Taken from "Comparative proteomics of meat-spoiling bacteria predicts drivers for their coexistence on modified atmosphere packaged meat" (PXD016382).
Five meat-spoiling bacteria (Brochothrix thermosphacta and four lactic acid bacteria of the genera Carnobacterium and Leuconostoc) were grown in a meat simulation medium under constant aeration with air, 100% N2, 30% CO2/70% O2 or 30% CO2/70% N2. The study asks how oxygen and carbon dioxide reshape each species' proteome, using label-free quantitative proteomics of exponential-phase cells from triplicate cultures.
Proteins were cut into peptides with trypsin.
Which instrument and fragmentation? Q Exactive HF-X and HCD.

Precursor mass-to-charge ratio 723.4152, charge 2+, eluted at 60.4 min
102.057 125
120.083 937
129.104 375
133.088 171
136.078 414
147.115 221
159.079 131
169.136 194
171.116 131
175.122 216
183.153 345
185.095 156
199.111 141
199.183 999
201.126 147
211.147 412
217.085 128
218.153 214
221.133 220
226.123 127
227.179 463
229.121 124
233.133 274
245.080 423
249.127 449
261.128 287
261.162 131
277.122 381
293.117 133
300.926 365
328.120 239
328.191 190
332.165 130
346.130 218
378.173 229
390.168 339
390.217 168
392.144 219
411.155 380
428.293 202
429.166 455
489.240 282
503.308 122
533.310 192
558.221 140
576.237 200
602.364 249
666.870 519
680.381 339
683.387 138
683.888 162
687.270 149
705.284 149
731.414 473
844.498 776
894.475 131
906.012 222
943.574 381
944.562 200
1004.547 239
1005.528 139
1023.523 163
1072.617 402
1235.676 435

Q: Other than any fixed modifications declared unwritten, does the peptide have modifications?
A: No, there is none to report.

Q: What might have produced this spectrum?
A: {"IPYEVLEVISQR": "99%"}

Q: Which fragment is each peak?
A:
  175.122 y1
  390.217 y3
  503.308 y4
  602.364 y5
  731.414 y6
  844.498 y7
  943.574 y8
  1072.617 y9
  1235.676 y10
  666.870 y11 2+
  211.147 b2
  183.153 a2
  489.240 internal PYEV
  102.057 imm. E
  136.078 imm. Y